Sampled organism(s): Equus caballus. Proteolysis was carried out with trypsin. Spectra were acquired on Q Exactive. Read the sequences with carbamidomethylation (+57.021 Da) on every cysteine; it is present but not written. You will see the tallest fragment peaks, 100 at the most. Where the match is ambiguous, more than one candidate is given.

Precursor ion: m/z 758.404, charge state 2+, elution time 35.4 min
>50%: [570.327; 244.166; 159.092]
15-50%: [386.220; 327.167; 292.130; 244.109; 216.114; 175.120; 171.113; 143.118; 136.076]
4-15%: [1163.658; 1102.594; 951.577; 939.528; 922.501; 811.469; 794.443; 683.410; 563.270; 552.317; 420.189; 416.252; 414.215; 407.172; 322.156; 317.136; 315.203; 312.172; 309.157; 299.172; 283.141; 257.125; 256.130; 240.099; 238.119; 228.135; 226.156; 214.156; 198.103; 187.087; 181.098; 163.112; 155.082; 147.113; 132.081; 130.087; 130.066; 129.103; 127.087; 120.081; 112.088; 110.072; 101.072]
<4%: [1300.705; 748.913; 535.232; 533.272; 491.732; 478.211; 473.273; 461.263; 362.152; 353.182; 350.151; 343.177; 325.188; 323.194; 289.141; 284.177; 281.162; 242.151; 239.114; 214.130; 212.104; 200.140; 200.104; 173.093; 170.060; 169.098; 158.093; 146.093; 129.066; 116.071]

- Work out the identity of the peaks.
  y1 +K	147.113
y2 +P	244.166
y3 +A	315.203
y4 +T	416.252
y5 +G	473.273
y6 +P	570.327
y7 +I	683.410
y8 +Q	811.469
y9 +Q	939.528
y10 +Y	1102.594
b2 +AV	171.113
b3 +G	228.135
b4 +W	414.215
y1-H2O	129.103
y1-NH3	130.087
y2-H2O	226.156
y6-H2O	552.317
y8-NH3	794.443
y9-NH3	922.501
y9-H2O^2+	461.263
a2	143.118
a3	200.140
a4	386.220
int. PG-CO	127.087
int. PG	155.082
int. AP	169.098
int. TA	173.093
int. QI-CO	214.156
int. GW-CO	216.114
int. PGT-H2O	238.119
int. QI	242.151
int. GW	244.109
int. PGT	256.130
int. QQ	257.125
int. YQ	292.130
int. WY-CO	322.156
int. PGTA	327.167
int. VGW	343.177
int. WY	350.151
int. GWY	407.172
int. YQQ	420.189
int. WYQ	478.211
int. YQQI	533.272
int. GWYQ	535.232
immonium Q	101.072
immonium Y	136.076
immonium W	159.092

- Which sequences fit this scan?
  1. AVGWYQQIPGTAPK | 99%

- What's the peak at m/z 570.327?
  That peak, m/z 570.327, is y6: the last 6 residues (PGTAPK), charge 1+.

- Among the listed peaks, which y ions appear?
  y1, y2, y3, y4, y5, y6, y7, y8, y9 and y10.

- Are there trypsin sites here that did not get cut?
  None.